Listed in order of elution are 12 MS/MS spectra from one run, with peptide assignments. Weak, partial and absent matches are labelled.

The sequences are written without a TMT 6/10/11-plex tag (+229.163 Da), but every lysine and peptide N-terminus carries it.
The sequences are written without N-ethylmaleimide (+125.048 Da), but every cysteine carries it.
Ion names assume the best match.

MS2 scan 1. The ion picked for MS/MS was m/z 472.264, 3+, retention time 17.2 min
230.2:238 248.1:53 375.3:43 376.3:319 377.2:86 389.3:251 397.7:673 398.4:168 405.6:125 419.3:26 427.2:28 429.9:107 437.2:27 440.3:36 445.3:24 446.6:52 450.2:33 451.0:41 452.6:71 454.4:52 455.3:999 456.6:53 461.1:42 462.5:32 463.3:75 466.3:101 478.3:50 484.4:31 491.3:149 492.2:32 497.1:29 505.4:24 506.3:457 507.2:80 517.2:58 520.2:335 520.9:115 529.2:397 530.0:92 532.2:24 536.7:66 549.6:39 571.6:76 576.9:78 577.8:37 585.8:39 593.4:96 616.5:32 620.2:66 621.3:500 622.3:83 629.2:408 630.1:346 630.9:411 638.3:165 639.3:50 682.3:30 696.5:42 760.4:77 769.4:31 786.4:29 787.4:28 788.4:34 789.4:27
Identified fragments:
455.3  y5 2+
397.7  y4 2+
621.3  b3
506.3  b2
520.2  b6 2+ or y6 2+
376.3  y1
389.3  b4 2+
638.3  y3
491.3  y2
466.3  prec-H2O 3+
622.3  b3 M+1
507.2  b2 M+1
478.3  a2
639.3  y3 M+1
492.2  y2 M+1
Potential peptides: {"FEDRFDK": "high, 90%"}
Formula: C59[13C]8H101N13[15N]2O18 | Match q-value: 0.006 | Observed mass: 1413.770 Da | Order taken from the database: F1-E2

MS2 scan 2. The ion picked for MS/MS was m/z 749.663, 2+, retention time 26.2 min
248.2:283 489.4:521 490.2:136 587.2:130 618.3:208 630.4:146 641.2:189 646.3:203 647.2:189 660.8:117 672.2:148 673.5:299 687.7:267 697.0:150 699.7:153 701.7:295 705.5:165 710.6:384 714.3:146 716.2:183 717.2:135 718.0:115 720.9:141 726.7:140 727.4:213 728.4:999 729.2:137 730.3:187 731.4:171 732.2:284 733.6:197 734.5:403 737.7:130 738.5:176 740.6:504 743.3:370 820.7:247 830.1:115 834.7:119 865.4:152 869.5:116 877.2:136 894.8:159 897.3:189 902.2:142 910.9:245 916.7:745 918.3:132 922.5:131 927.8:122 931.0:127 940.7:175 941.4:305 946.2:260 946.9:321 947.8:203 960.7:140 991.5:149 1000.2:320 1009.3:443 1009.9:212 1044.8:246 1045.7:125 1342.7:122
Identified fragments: -
Potential peptides: none found
Observed mass: 1497.311 Da

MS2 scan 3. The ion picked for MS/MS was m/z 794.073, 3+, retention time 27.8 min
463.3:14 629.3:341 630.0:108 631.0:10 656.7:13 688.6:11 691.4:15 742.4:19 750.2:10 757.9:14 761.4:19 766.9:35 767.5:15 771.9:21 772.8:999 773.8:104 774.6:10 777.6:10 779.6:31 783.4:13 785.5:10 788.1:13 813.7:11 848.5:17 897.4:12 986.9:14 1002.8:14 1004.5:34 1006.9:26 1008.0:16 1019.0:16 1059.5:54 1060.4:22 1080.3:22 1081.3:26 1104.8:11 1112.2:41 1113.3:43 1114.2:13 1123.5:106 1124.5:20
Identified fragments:
629.3  y8 2+
1123.5  b8
1004.5  y6
771.9  b12-H2O 2+
1124.5  b8 M+1
Potential peptides: {"NFM[Oxidation]ASTPEPRPSEWEK": "very low, 30%"}
Observed mass: 2379.197 Da

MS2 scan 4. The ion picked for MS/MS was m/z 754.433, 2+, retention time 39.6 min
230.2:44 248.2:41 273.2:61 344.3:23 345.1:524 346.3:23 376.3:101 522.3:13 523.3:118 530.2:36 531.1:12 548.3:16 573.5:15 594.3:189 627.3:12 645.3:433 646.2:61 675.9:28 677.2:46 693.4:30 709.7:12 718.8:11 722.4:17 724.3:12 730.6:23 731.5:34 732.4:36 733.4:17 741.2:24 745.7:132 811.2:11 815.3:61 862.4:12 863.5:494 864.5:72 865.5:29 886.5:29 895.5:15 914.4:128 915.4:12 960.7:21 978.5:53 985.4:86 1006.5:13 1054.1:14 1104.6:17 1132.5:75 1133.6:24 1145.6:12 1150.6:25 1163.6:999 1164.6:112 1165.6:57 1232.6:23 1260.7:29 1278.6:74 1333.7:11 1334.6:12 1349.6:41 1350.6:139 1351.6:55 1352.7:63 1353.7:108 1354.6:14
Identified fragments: -
Potential peptides: no confident match
Observed mass: 1506.851 Da

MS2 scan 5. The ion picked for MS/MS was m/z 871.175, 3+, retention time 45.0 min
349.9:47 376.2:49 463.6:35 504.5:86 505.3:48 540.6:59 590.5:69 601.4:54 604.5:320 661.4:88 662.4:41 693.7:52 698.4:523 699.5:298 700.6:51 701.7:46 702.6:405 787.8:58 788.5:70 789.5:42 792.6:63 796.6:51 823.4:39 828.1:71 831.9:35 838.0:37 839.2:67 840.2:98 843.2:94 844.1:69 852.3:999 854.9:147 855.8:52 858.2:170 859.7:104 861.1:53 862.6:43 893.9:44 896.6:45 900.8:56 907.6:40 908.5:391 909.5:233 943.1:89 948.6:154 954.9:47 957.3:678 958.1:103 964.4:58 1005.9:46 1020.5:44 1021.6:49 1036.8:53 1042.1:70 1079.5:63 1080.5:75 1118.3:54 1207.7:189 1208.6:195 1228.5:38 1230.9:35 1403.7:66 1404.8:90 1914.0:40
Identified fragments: -
Potential peptides: unassigned
Observed mass: 2610.503 Da

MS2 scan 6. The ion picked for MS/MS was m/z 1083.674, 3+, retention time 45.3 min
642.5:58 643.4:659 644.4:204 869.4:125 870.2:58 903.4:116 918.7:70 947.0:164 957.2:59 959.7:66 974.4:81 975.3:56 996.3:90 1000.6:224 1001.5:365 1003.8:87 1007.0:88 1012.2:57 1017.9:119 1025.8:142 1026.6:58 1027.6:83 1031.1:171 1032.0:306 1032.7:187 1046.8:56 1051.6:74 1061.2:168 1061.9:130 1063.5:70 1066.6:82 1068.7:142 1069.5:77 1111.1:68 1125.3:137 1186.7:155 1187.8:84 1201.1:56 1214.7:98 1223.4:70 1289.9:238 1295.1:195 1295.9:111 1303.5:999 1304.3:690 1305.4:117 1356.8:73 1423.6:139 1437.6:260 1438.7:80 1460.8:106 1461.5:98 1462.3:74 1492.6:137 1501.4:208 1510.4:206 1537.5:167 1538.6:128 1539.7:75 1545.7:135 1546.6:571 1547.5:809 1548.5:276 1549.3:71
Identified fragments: -
Potential peptides: no confident match
Observed mass: 3248.000 Da

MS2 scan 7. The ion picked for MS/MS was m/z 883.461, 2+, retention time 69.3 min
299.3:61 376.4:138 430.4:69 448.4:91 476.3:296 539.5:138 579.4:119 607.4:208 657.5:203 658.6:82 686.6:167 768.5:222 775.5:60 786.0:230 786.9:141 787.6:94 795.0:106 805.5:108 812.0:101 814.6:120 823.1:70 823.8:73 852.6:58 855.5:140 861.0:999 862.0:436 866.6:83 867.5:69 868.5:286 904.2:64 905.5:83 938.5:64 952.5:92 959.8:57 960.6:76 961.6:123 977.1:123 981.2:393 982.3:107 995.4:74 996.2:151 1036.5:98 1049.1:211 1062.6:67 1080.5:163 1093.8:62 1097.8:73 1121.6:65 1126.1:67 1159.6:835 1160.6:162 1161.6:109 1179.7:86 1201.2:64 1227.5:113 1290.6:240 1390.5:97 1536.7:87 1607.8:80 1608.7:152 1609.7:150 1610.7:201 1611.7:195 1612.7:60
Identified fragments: -
Potential peptides: no peptide assigned
Observed mass: 1764.907 Da

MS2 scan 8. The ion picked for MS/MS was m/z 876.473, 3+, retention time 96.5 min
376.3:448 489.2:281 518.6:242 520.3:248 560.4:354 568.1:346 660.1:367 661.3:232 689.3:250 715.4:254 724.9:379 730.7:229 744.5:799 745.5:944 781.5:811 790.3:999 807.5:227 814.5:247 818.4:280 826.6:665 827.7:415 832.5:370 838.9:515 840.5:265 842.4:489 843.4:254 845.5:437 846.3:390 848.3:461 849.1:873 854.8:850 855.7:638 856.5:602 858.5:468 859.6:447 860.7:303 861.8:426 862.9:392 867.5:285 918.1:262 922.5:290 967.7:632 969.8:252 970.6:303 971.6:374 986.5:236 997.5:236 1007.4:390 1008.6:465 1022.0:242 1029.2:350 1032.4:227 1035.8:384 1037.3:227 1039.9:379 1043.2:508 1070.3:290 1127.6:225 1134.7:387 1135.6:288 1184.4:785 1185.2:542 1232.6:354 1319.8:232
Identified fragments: -
Potential peptides: unknown
Observed mass: 2626.397 Da

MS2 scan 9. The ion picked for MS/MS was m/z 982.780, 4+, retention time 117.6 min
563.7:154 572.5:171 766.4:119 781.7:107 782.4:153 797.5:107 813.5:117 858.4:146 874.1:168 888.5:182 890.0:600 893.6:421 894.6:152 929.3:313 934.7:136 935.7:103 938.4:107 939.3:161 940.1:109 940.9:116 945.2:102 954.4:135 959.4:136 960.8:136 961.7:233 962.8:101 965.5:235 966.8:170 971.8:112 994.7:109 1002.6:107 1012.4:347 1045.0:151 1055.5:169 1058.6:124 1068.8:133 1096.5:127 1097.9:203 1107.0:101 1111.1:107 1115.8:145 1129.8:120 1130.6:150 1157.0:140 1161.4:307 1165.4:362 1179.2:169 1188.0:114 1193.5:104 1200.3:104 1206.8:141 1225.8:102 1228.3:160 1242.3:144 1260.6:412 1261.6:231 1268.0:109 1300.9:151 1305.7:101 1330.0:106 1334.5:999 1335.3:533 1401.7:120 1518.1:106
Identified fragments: -
Potential peptides: unidentified
Observed mass: 3927.091 Da

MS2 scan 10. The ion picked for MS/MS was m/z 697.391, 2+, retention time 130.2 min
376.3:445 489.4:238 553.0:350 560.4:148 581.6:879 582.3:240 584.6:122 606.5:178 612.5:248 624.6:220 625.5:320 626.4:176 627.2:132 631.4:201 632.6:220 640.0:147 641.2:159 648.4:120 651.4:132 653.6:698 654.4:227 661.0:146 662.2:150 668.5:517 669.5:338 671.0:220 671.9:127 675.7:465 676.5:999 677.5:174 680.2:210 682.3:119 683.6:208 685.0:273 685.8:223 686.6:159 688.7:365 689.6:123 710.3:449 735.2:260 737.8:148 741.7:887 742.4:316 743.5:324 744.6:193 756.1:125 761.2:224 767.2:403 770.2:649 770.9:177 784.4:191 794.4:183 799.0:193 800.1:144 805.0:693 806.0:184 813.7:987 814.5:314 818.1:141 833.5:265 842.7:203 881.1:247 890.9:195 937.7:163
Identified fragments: -
Potential peptides: unassigned
Observed mass: 1392.767 Da

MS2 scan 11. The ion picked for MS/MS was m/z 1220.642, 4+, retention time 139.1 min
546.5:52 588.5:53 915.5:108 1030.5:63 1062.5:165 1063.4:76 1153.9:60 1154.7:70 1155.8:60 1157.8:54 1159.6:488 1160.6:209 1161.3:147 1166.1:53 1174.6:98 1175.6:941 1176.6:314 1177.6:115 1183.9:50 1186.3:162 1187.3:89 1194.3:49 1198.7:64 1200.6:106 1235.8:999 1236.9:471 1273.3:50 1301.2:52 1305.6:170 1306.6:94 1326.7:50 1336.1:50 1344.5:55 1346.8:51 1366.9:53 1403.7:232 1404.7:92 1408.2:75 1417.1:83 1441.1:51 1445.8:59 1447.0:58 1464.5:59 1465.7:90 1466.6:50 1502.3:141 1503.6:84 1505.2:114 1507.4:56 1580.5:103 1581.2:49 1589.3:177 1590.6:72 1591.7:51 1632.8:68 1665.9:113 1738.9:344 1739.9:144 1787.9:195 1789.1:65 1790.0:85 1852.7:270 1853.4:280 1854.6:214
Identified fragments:
1235.8  y30 3+
1175.6  b8
1159.6  y28 3+
1738.9  y28 2+
1176.6  b8 M+1
1853.4  y30 2+
1403.7  b10
1787.9  b29 2+
1589.3  y25 2+
1305.6  y9
1062.5  b7
1505.2  y23 2+
915.5  b6
1580.5  y25-H2O 2+
1306.6  y9 M+1
1404.7  b10 M+1
1063.4  b7 M+1
1632.8  y26 2+
546.5  y3
Potential peptides: {"ELENAEFIPMPDSPAPLSAAFSQSEKDTLPYEELQGLK": "high, 90%"}
Formula: C211[13C]12H347N46[15N]3O70S | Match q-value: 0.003 | Observed mass: 4878.539 Da | Order taken from the database: E1-E6, P9-M10, P11-D12, P14-A15, P16-L29, P30-Q35, G36-K38

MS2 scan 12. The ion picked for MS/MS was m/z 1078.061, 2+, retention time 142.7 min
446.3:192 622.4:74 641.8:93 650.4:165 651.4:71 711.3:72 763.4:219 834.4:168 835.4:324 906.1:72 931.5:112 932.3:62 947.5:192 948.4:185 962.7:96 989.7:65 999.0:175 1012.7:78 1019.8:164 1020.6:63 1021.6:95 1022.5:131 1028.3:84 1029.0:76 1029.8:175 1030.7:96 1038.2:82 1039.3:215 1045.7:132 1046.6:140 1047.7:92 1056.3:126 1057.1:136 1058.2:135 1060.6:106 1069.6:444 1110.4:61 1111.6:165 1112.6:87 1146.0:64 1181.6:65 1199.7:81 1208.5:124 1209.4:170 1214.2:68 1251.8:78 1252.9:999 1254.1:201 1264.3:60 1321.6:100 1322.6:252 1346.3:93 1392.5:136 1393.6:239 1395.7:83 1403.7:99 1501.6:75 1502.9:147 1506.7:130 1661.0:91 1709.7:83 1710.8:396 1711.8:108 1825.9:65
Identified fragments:
763.4  b5
446.3  b2
947.5  b7
834.4  b6
650.4  b4
1392.5  y12
1045.7  y9
1208.5  y10
931.5  y8
1321.6  y11
1709.7  y15
622.4  a4
651.4  b4 M+1
1110.4  b8
Potential peptides: {"TDGFLALYNGLSASLCR": "high, 90%"}
Formula: C93[13C]4H152N23[15N]O29S | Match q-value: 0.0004 | Observed mass: 2154.107 Da | Order taken from the database: T1-D2, G3-F4, G10-R17

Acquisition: The sample under study is from Mus musculus. Cleavage enzyme: trypsin. The mass spectrometer used was LTQ Orbitrap Velos, with CID as the fragmentation method. Fragments were measured at unit resolution, so match them within 0.5 m/z.